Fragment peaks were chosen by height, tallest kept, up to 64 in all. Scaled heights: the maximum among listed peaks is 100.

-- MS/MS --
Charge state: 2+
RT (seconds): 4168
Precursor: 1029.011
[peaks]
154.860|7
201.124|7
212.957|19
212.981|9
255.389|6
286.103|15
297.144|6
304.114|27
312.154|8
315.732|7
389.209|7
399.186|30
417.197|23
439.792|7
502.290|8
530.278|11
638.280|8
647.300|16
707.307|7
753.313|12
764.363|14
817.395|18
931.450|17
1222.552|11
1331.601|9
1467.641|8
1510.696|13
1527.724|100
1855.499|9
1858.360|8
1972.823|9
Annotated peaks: {"y_5": 647.300, "y_7": 817.395, "y_8": 931.450, "y_12": 1331.601, "y_14": 1527.724, "y_14++": 764.363, "b_3": 304.114, "b_4": 417.197, "b_5": 530.278, "y_14-NH3": 1510.696, "b_3-H2O": 286.103, "b_4-H2O": 399.186, "internal SL": 201.124, "internal PVD": 312.154}
Top hit: TN(+0.98)SLLPVDDAVNGLNEEQK
Confidence in the match: probable
Other possibilities: none found
PTMs: deamidation on N2
Elemental formula: C86H141N23O35
Theoretical neutral mass: 2055.9960 Da
Share of listed intensity explained: 68%
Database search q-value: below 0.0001
Protein's organism: Bos taurus
Observed mass: 2056.007 Da
Order taken from the database: T1-S3, P6-V7, D8-V11, G13-L14, N15-K19

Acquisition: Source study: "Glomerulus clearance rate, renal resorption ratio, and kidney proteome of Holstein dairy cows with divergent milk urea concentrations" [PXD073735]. Sample source (organism): Bos taurus. The sample: strain: German Holstein; material: kidney cortex and medulla; medium: total mixed ration, 15% crude protein. Enzyme: trypsin. Analysis was carried out on Q Exactive HF.